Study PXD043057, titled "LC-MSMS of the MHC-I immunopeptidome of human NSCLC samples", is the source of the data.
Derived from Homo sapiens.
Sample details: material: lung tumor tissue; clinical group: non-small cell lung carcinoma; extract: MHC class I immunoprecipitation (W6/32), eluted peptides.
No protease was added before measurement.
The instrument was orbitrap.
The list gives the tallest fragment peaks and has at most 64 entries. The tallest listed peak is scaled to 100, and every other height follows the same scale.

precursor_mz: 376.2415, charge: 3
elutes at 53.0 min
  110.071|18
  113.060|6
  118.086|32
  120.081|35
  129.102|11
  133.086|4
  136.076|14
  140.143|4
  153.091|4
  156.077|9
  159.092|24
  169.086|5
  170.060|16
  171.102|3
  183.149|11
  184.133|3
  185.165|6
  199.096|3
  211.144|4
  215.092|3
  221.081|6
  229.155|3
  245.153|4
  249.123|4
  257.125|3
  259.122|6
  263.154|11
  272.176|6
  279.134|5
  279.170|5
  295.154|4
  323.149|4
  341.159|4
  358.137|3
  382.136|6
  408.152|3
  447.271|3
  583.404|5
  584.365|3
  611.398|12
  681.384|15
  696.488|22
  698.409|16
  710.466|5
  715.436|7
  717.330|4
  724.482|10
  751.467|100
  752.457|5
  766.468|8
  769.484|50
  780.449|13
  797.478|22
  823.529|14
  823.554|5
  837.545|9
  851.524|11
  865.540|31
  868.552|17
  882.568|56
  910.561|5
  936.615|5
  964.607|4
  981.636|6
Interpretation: WLRKNVLVV, 99%
Modifications: none
Chemical formula: C54H91N15O11
Error: +0.4 ppm
Share of listed intensity explained: 32%
Backbone bonds with an ion: 5 of 8
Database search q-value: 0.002
Measured neutral mass: 1125.703 Da
Annotated peaks:
118.086 → y(1)
159.092 → imm W
272.176 → a(2)
447.271 → b(7)-NH3++
584.365 → b(4)
681.384 → b(5)-NH3
698.409 → b(5)
769.484 → a(6)
780.449 → b(6)-NH3
797.478 → b(6)
882.568 → a(7)
910.561 → b(7)